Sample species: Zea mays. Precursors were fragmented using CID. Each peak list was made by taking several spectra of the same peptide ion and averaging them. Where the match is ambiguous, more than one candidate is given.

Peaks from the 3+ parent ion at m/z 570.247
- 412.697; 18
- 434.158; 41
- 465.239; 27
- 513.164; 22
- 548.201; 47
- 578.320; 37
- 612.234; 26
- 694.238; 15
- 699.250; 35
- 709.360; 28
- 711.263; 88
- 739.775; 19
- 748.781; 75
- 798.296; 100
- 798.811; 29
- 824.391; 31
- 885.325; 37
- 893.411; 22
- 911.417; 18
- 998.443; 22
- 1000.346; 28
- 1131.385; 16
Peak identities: 434.158 y3, 548.201 y4, 711.263 y5, 798.296 y6, 885.325 y7, 1000.346 y8, 1131.385 y9, 699.250 y11²⁺, 748.781 y12²⁺, 578.320 b5, 709.360 b6, 824.391 b7, 412.697 b7²⁺, 911.417 b8, 998.443 b9, 694.238 y5-NH3, 739.775 y12-H2O²⁺, 893.411 b8-H2O, 465.239 int VVHE, 513.164 int HEMD
Peptide: LVVHEMDSSYNHDY
How sure: very high
Chemical formula: C74H105N19O26S | Matched intensity: 93% | Cleavages seen: 9 of 13 | Order taken from the database: L1-V2, H4-E5, H12-Y14